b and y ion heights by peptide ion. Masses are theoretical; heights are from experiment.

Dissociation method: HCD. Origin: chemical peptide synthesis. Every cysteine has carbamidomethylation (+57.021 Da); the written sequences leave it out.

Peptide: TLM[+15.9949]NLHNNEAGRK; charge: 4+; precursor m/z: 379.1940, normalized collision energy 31
(147.113,51) (y1);(215.139,38) (b2)
(216.140,42) (y4 2+);(337.683,17) (y6 2+)
(360.235,78) (y3);(394.704,19) (y7 2+)
(431.272,100) (y4);(433.879,9) (y11 3+)
(463.234,86) (y8 2+);(471.574,8) (y12 3+)
(477.727,11) (b8 2+);(519.776,30) (y9 2+)
(560.315,29) (y5);(576.797,56) (y10 2+)
(650.315,29) (y11 2+);(674.358,29) (y6)
(788.401,39) (y7);(925.460,14) (y8)

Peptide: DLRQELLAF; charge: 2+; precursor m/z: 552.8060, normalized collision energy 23
(166.086,83) (y1);(229.118,1) (b2)
(237.123,100) (y2);(321.664,1) (b5 2+)
(350.207,9) (y3);(378.206,19) (b6 2+)
(385.219,2) (b3);(434.748,50) (b7 2+)
(438.751,1) (y7 2+);(463.292,2) (y4)
(470.267,72) (b8 2+);(513.278,1) (b4)
(592.334,1) (y5);(642.321,7) (b5)
(720.393,1) (y6);(755.405,37) (b6)
(868.489,89) (b7);(876.494,2) (y7)
(939.526,59) (b8)

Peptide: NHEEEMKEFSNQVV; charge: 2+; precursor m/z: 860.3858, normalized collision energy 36
(118.086,5) (y1);(217.155,3) (y2)
(252.109,100) (b2);(381.152,32) (b3)
(510.194,17) (b4);(631.261,7) (b10 2+)
(639.237,34) (b5);(688.283,7) (b11 2+)
(770.277,29) (b6);(898.372,6) (b7)
(1027.415,4) (b8)

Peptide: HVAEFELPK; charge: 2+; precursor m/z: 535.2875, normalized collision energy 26
(147.113,4) (y1);(237.135,61) (b2)
(244.166,63) (y2);(308.172,4) (b3)
(357.166,1) (b6 2+);(357.250,10) (y3)
(437.214,5) (b4);(486.292,2) (y4)
(584.283,5) (b5);(633.361,5) (y5)
(713.325,26) (b6);(762.403,6) (y6)
(826.409,42) (b7);(833.440,100) (y7)
(932.509,29) (y8)

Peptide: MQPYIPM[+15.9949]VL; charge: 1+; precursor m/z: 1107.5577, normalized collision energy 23
(260.106,3) (b2);(475.258,100) (y4)
(520.222,6) (b4);(588.343,5) (y5)
(633.307,28) (b5);(730.359,1) (b6)
(848.459,36) (y7);(877.395,1) (b7)
(976.463,9) (b8)

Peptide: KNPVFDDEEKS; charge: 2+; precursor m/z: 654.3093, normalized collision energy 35
(106.050,7) (y1);(234.145,80) (y2)
(243.145,90) (b2);(340.198,5) (b3)
(363.187,24) (y3);(435.180,1) (y7 2+)
(439.266,19) (b4);(492.230,17) (y4)
(533.240,21) (y9 2+);(586.335,8) (b5)
(607.257,32) (y5);(701.362,7) (b6)
(722.284,27) (y6);(816.389,13) (b7)
(869.352,58) (y7);(945.431,11) (b8)
(968.421,16) (y8);(1065.474,100) (y9)
(1074.474,16) (b9);(1179.516,15) (y10)

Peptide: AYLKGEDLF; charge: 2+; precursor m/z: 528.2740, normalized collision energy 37
(166.086,100) (y1);(235.108,29) (b2)
(279.170,4) (y2);(348.192,7) (b3)
(476.287,2) (b4);(533.308,4) (b5)
(662.351,9) (b6);(708.356,9) (y6)
(777.378,32) (b7);(821.440,10) (y7)
(890.462,3) (b8);(984.504,1) (y8)